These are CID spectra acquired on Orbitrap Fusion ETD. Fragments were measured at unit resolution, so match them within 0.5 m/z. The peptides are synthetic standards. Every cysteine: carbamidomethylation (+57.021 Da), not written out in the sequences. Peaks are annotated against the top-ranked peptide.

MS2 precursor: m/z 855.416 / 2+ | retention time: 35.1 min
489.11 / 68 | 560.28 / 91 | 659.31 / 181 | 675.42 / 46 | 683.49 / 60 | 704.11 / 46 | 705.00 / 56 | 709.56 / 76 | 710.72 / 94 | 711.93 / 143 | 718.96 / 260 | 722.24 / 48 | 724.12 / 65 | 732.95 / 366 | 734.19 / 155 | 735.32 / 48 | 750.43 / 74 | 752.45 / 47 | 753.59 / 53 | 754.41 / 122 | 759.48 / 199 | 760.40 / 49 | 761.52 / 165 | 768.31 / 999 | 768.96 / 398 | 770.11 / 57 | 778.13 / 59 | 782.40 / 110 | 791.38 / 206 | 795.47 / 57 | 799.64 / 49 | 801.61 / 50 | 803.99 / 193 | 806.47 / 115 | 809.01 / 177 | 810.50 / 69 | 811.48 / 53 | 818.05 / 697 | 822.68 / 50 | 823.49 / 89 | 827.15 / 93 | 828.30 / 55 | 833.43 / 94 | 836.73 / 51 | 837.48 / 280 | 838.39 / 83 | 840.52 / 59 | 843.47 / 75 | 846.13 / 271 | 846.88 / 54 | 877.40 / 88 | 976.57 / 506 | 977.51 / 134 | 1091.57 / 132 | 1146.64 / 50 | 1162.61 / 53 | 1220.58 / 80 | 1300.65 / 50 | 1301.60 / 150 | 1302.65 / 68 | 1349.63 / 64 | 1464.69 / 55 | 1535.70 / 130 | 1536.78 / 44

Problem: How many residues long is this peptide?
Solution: 16 amino acid residues.

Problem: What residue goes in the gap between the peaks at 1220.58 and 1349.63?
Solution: The spacing comes out at 129.05. That corresponds to glutamate (E), residue mass 129.04.

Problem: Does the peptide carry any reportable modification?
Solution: Nope.

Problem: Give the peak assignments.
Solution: [(833.43, "y8"), (806.47, "b7"), (877.40, "b8 +A"), (976.57, "b9 +V"), (1091.57, "b10 +D"), (1220.58, "b11 +E"), (1349.63, "b12 +E"), (1464.69, "b13 +D"), (732.95, "b13++"), (1535.70, "b14 +A"), (768.31, "b14++"), (818.05, "b15++ +V"), (977.51, "b9 iso1"), (1536.78, "b14 iso1")]

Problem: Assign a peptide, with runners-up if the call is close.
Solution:
1. LLLEHEAAVDEEDAVG	99%

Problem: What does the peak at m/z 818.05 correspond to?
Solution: The signal at m/z 818.05 is annotated b15++: the first 15 residues (LLLEHEAAVDEEDAV), charge 2+.

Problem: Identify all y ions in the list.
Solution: y8.

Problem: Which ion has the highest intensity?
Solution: The peak at m/z 768.31 is the ion b14++, which here means the first 14 residues (LLLEHEAAVDEEDA), charge 2+.